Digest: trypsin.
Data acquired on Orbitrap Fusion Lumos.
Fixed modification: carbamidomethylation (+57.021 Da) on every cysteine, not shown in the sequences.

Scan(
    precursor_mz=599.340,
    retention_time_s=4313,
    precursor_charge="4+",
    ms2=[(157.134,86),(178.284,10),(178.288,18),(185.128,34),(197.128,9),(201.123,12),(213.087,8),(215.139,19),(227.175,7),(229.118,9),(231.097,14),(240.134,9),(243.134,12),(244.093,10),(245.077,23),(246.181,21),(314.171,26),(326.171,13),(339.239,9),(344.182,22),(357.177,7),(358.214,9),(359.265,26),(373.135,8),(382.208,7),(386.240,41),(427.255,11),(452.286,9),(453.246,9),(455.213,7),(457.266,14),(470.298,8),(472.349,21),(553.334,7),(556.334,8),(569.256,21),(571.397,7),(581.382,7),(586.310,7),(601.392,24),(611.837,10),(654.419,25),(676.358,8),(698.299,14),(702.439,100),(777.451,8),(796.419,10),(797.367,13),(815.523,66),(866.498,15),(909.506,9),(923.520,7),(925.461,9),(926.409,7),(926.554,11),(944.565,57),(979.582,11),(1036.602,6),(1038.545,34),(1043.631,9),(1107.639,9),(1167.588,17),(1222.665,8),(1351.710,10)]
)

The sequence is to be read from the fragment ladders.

Charge 4+ and m/z 599.340 put the neutral mass of the precursor at 2393.331 Da.

Reading the y ions from the C-terminus, with water plus a proton (19.018) as the start:
y2 246.181: +227.163 = maybe K + V; order not shown
y3 359.265: +113.084 = L/I
y4 472.349: +113.084 = L/I
y5 601.392: +129.043 = E
y6 702.439: +101.047 = T
y7 815.523: +113.084 = L/I
y8 944.565: +129.042 = E
y9 1043.631: +99.066 = V
From: last y ion; to: whole peptide (MH+); difference: 1350.71 = a gap of unknown composition

Reading the b ions from the N-terminus, with a proton (1.007) as the start:
b2 185.128: +184.121 = maybe A + L/I; order not shown
b3 314.171: +129.043 = E
b4 427.255: +113.084 = L/I
b6 654.419: +227.164 = maybe K + V; order not shown
b8 866.498: +212.079 = maybe D + P; order not shown
b9 979.582: +113.084 = L/I
b10 1036.602: +57.020 = G
b11 1107.639: +71.037 = A
b12 1222.665: +115.026 = D
b13 1351.710: +129.045 = E

These steps get as far as [184.121 Da]EL[227.164 Da][212.079 Da]LGADEVELTELL[227.163 Da], leaving the gaps open. Mass does not tell L from I, so L stands for either.

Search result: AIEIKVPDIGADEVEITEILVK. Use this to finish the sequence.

AI accounts for the 184.121 gap (calc. 184.121).
KV accounts for the 227.164 gap (calc. 227.163).
PD accounts for the 212.079 gap (calc. 212.080).
VK accounts for the 227.163 gap (calc. 227.163).
Calculated mass 2393.331 Da; observed 2393.331 Da.

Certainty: 99%
Interpreted peaks:
- 157.134: a2
- 185.128: b2
- 197.128: internal VP
- 201.123: internal DI-28
- 213.087: internal PD
- 215.139: internal IT
- 227.175: internal IL
- 229.118: internal DI
- 231.097: internal TE
- 243.134: internal IE
- 244.093: internal GAD
- 245.077: internal DE
- 246.181: y2
- 314.171: b3
- 326.171: internal PDI
- 344.182: internal EIT
- 357.177: internal DIGA
- 359.265: y3
- 373.135: internal GADE
- 427.255: b4
- 457.266: internal ITEI
- 470.298: internal EIKV
- 472.349: y4
- 569.256: internal PDIGAD
- 601.392: y5
- 611.837: b12^2+
- 654.419: b6
- 676.358: b13^2+
- 702.439: y6
- 815.523: y7
- 866.498: b8
- 926.554: y8-18
- 944.565: y8
- 979.582: b9
- 1036.602: b10
- 1043.631: y9
- 1107.639: b11
- 1222.665: b12
- 1351.710: b13